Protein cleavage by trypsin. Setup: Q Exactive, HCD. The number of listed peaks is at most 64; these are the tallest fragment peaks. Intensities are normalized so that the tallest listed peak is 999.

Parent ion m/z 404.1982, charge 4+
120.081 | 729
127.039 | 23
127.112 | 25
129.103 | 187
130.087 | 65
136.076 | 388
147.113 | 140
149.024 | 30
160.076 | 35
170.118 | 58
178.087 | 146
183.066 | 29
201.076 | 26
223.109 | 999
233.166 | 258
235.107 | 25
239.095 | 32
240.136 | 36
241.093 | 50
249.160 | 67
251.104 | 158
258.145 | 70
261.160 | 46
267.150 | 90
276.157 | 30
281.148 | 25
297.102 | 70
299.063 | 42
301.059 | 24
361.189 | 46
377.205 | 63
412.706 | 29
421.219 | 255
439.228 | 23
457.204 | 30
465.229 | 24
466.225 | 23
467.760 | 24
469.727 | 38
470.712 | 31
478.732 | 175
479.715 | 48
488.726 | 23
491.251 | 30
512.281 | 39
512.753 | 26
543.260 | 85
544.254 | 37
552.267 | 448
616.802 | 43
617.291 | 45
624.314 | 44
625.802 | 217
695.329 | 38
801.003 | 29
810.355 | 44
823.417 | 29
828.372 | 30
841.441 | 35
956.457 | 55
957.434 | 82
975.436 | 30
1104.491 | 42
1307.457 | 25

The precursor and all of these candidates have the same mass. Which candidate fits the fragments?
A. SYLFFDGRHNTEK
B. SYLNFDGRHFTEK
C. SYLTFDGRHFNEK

(A)

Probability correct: 0.99
Ion assignments: 120.081 = immonium F, 129.103 = y1-H2O, 130.087 = y1-NH3, 136.076 = immonium Y, 147.113 = y1, 223.109 = a2, 233.166 = internal LF-CO, 251.104 = b2, 258.145 = y2-H2O, 261.160 = internal LF, 276.157 = y2, 281.148 = y7+++, 377.205 = y3, 412.706 = y7-NH3++, 421.219 = y7++, 469.727 = y8-H2O++, 478.732 = y8++, 491.251 = y4, 543.260 = y9-H2O++, 552.267 = y9++, 616.802 = y10-H2O++, 617.291 = y10-NH3++, 625.802 = y10++, 823.417 = y7-H2O, 956.457 = y8